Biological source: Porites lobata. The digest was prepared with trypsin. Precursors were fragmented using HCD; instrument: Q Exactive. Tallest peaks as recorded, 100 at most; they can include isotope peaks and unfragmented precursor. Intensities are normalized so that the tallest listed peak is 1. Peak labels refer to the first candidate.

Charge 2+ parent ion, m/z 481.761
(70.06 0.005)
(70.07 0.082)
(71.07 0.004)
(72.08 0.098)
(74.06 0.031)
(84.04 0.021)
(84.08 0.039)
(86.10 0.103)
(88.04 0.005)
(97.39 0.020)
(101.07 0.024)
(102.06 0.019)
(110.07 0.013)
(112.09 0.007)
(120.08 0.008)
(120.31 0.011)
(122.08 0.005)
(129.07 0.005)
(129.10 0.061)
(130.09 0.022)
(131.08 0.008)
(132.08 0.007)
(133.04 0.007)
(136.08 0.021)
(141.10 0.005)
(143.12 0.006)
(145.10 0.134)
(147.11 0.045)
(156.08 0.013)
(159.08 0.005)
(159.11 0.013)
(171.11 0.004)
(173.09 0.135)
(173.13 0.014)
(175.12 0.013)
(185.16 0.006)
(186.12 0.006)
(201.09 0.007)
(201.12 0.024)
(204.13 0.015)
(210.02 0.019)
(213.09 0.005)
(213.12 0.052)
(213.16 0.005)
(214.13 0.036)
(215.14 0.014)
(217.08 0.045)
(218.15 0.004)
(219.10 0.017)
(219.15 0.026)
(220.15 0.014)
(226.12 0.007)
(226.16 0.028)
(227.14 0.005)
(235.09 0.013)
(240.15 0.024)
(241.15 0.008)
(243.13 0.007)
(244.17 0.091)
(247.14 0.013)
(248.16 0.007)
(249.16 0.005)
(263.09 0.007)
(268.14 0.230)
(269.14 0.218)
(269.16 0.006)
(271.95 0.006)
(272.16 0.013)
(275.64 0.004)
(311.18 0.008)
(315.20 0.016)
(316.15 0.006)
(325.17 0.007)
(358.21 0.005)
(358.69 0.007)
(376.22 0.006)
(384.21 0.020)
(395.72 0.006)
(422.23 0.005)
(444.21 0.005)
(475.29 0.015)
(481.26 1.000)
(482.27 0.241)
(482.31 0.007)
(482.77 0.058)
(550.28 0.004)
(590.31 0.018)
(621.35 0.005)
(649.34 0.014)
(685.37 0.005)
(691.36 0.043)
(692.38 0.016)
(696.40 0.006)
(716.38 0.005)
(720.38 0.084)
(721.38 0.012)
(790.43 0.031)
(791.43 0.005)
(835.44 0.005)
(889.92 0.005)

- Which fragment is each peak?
  m/z 147.11: y1 +K
m/z 248.16: y2 +T
m/z 376.22: y3 +Q
m/z 475.29: y4 +V
m/z 590.31: y5 +D
m/z 691.36: y6 +T
m/z 790.43: y7 +V
m/z 395.72: y7^2
m/z 173.09: b2 +TA
m/z 272.16: b3 +V
m/z 129.10: y1-H2O
m/z 130.09: y1-NH3
m/z 358.21: y3-H2O
m/z 422.23: y8-H2O^2
m/z 74.06: a1
m/z 145.10: a2
m/z 244.17: a3
m/z 316.15: VTD internal
m/z 444.21: TDVQ internal
m/z 72.08: Imm-V
m/z 84.04: Imm-Q-NH3
m/z 84.08: Imm-K-NH3
m/z 88.04: Imm-D
m/z 101.07: Imm-Q
m/z 791.43: y7 M+1

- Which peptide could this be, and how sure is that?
  TAVTDVQTK
Probability correct: 0.99
Close rivals: none